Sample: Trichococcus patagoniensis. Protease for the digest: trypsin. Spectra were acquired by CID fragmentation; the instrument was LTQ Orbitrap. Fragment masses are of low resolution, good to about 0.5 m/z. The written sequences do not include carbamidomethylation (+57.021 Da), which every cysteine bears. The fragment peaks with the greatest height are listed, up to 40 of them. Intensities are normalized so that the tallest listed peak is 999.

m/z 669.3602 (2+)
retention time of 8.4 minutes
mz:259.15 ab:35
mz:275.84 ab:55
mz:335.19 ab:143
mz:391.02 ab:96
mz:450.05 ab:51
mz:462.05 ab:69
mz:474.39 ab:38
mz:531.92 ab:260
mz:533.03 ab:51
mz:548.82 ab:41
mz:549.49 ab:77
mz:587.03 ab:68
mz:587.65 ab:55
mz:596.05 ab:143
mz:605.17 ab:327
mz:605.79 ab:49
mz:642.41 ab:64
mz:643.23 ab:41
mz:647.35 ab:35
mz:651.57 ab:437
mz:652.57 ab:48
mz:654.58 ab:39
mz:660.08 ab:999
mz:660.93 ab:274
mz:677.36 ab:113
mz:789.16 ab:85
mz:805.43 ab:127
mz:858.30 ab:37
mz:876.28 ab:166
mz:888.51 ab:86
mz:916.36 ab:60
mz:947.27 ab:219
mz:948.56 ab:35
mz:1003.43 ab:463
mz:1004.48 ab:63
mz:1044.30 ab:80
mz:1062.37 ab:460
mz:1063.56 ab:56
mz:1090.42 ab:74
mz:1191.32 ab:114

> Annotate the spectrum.
335.19 y3 +STK; 450.05 y4 +D; 677.36 y6 +KV; 805.43 y7 +K; 876.28 y8 +A; 947.27 y9 +A; 474.39 y9^2; 1062.37 y10 +D; 531.92 y10^2; 275.84 b2 +FQ; 391.02 b3 +D; 462.05 b4 +A; 789.16 b7 +AKK; 888.51 b8 +V; 1003.43 b9 +D; 1090.42 b10 +S; 1191.32 b11 +T; 858.30 y8-H2O; 1044.30 y10-H2O; 259.15 b2-NH3; 596.05 y11^2 or b11^2; 660.08 precursor-H2O^2; 1004.48 b9 iso1; 1063.56 y10 iso1

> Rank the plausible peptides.
FQDAAKKVDSTK
Est. probability: 99%

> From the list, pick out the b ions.
b2, b3, b4, b7, b8, b9, b10 and b11.

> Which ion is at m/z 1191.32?
The peak at m/z 1191.32 is b11: the first 11 residues (FQDAAKKVDST), charge 1+.